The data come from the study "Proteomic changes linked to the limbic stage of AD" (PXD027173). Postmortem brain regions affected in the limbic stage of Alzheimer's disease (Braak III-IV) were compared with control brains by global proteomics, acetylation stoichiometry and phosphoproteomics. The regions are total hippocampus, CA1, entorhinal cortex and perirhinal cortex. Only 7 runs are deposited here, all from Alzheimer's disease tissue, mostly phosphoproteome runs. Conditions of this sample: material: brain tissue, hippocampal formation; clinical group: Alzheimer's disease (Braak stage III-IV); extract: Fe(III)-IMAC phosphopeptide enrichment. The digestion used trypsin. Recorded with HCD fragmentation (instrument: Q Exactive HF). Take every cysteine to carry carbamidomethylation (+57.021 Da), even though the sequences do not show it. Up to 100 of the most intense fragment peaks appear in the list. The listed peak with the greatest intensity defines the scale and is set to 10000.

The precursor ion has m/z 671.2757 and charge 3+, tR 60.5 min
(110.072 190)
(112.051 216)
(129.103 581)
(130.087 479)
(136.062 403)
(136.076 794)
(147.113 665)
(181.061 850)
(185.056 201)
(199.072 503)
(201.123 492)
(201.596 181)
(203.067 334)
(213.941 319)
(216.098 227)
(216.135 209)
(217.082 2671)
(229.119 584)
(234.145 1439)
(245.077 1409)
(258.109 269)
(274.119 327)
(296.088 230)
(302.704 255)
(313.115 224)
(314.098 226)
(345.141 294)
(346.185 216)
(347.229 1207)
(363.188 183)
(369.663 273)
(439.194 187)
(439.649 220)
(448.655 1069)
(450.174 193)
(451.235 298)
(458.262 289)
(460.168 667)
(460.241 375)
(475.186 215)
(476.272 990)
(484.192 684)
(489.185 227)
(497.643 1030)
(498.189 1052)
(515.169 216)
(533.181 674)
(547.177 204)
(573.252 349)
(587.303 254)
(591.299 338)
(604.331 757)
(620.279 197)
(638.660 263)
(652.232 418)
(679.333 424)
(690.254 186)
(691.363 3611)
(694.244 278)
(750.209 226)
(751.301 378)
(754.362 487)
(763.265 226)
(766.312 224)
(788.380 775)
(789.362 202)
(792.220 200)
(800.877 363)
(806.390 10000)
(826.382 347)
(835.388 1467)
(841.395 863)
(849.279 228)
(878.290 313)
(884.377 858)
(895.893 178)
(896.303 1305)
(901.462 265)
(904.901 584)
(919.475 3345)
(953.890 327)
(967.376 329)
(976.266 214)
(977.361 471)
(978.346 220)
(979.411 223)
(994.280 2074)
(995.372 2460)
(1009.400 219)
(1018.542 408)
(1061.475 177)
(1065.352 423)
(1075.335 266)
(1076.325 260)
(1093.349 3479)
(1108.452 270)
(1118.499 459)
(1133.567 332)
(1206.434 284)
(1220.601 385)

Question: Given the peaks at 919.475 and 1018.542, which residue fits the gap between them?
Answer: The difference is 99.067, which corresponds to valine (V), residue mass 99.068.

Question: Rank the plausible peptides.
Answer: DES[Phospho]NEHSDVIDSQELSK
How sure: 0.99

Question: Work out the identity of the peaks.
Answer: y1 at 147.11 | y2 at 234.15 | y3 at 347.23 | y4 at 476.27 | y5 at 604.33 | y6 at 691.36 | y6 2+ at 346.19 | y7 at 806.39 | y8 at 919.48 | y8 2+ at 460.24 | y9 at 1018.54 | y10 at 1133.57 | y11 at 1220.60 | y12 2+ at 679.33 | y14 2+ at 800.88 | y15 2+ at 884.38 | b2 at 245.08 | b6 at 792.22 | b8 at 994.28 | b8 2+ at 497.64 | b9 at 1093.35 | b9 2+ at 547.18 | b10 at 1206.43 | y1-H2O at 129.10 | y1-NH3 at 130.09 | y2-H2O at 216.14 | y4-H2O at 458.26 | y5-NH3 at 587.30 | y7-H2O at 788.38 | y7-NH3 at 789.36 | y8-H2O at 901.46 | y8-H2O 2+ at 451.24 | y15-H3PO4 2+ at 835.39 | b3-H3PO4 at 314.10 | b6-H3PO4 at 694.24 | b8-H3PO4 at 896.30 | b8-H2O at 976.27 | b8-H3PO4 2+ at 448.66 | b9-H3PO4 at 995.37 | b9-H2O at 1075.34 | b9-NH3 at 1076.33 | b9-H3PO4 2+ at 498.19 | b10-H3PO4 at 1108.45 | b11-H2O 2+ at 652.23 | a2 at 217.08 | a9 at 1065.35 | int. SD-H2O at 185.06 | int. LS at 201.12 | int. SD at 203.07 | int. SQ at 216.10 | int. ID at 229.12 | int. QE at 258.11 | int. SQE at 345.14 | int. HSDV at 439.19 | int. DSQE at 460.17 | imm. H at 110.07